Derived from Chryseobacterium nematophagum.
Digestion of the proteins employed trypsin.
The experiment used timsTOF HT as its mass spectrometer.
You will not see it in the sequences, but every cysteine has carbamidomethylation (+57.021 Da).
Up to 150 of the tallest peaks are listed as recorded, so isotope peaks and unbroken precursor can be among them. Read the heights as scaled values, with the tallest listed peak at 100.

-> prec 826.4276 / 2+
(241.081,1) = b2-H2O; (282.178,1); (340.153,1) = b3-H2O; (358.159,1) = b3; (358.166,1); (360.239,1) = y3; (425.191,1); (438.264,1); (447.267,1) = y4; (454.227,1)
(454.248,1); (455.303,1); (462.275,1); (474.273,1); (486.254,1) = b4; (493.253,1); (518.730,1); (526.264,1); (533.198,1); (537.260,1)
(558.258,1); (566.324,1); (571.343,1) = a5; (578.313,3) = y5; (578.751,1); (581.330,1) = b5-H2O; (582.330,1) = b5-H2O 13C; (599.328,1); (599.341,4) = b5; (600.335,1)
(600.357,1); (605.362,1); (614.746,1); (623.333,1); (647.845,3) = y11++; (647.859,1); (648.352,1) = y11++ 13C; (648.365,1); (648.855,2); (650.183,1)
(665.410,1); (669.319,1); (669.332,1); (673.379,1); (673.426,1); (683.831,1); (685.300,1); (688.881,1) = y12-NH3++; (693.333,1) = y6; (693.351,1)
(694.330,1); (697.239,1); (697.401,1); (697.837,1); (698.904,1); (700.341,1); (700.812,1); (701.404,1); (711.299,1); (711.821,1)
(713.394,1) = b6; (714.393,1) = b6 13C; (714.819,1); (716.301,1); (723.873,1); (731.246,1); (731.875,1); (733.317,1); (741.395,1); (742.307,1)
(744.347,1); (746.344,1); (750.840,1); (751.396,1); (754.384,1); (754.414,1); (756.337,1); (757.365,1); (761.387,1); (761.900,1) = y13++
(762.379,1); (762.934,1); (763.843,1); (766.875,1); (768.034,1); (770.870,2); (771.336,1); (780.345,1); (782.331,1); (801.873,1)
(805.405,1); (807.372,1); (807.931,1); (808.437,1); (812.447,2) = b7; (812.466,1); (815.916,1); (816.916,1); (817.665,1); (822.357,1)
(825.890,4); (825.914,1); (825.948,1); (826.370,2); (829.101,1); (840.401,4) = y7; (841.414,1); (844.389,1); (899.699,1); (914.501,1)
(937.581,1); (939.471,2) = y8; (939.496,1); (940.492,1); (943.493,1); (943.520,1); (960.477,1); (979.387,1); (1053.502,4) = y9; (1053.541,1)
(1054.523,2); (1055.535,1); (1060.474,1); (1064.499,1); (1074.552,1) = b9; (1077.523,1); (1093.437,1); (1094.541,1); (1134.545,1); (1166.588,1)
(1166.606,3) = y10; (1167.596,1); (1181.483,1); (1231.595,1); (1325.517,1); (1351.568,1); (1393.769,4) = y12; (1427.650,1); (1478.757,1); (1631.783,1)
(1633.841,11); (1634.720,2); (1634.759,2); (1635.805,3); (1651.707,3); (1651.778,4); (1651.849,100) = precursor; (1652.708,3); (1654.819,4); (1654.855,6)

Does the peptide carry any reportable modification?
No, there is none to report.

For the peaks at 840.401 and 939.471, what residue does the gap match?
With a residue mass of 99.068, valine (V) matches the gap of 99.070.

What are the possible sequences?
EEVKINVFDMSGKR
Confidence: 0.99

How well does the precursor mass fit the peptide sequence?
theoretical_mz=826.4272; error=+0.4 ppm.

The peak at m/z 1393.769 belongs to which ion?
Identity of m/z 1393.769: y12 - the last 12 residues (VKINVFDMSGKR), charge 1+.

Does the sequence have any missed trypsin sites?
2, on the C-terminal side of K4 and K13.